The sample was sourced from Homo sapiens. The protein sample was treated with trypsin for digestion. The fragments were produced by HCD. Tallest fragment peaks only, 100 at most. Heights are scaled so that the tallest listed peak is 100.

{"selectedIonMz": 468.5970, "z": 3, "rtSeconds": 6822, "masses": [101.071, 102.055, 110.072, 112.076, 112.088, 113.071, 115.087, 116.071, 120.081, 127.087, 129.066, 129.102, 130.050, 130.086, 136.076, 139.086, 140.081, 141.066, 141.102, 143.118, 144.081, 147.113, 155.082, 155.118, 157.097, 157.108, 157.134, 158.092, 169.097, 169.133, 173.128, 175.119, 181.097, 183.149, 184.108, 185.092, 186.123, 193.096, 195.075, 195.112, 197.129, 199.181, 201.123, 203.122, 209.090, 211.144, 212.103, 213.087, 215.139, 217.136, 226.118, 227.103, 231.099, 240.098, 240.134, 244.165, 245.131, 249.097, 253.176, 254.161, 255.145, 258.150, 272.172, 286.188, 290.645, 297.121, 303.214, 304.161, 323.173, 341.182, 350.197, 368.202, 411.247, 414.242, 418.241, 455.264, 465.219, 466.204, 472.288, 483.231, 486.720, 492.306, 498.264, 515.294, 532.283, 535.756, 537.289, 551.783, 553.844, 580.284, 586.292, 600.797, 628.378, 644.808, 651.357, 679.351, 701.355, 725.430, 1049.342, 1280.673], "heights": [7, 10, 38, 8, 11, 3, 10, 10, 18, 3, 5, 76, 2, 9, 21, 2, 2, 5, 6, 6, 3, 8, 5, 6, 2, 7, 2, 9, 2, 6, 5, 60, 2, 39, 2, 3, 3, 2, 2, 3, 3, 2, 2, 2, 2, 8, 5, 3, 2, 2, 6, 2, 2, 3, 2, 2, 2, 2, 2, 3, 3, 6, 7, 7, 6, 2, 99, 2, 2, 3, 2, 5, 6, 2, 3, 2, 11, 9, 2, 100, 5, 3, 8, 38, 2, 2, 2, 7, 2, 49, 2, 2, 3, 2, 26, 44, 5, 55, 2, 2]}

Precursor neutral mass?
The value is 1402.769 Da, the product of (m/z − 1.00728) and 3.

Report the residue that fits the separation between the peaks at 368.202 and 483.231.
Spacing 115.029 -> aspartate (D), residue mass 115.027.

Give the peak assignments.
- Imm-R-NH3, 112.088
- y1-H2O, 157.108
- y1-NH3, 158.092
- internal PV-CO, 169.133
- y1, 175.119
- internal PI-CO, 183.149
- internal PN-CO, 184.108
- internal DP-CO, 185.092
- internal PV, 197.129
- internal PI, 211.144
- internal PN, 212.103
- internal DP, 213.087
- b2, 254.161
- y4(2+), 258.150
- y2-NH3, 286.188
- b5(2+), 290.645
- y2, 303.214
- internal PDK, 341.182
- b3-H2O, 350.197
- b3, 368.202
- y3, 418.241
- b4-H2O, 465.219
- b4-NH3, 466.204
- b4, 483.231
- y4-NH3, 498.264
- y4, 515.294
- b5, 580.284
- y5, 628.378
- a6, 651.357
- b6, 679.351
- y6, 725.430

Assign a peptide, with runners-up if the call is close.
RPNDPVPIPDKR, probability 99%